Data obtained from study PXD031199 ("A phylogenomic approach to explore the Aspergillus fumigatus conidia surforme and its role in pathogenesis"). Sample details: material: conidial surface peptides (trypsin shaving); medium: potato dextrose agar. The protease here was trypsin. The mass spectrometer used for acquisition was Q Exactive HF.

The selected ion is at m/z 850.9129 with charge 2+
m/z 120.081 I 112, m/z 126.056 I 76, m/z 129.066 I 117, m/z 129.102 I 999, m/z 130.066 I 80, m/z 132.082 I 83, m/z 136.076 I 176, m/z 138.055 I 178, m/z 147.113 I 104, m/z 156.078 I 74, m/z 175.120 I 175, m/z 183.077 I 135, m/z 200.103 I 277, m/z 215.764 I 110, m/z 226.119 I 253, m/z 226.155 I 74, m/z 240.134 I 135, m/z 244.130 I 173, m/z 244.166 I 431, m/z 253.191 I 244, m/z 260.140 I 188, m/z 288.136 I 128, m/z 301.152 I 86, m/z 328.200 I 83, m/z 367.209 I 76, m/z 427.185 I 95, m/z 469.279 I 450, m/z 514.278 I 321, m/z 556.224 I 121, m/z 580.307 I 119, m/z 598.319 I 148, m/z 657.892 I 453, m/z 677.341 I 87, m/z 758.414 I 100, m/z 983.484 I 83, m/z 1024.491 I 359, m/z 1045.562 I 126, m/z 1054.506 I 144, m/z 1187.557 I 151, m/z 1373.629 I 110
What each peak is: {"147.113": "y1 +K", "244.166": "y2 +P", "469.279": "y4 +PQ", "598.319": "y5 +E", "1024.491": "y9", "1187.557": "y10 +Y", "1373.629": "y11 +W", "200.103": "b2 +AQ", "328.200": "b3 +K", "514.278": "b4 +W", "677.341": "b5 +Y", "129.102": "y1-18", "226.155": "y2-18", "580.307": "y5-18", "183.077": "b2-17", "427.185": "internal PVDD", "556.224": "internal PVDDE", "136.076": "Y immonium"}
Best match: AQKWYPVDDEPQPK, probability 90%
Formula: C78H113N19O24
Error: -5.5 ppm
Share of listed intensity explained: 57%
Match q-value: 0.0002
Precursor neutral mass: 1699.811 Da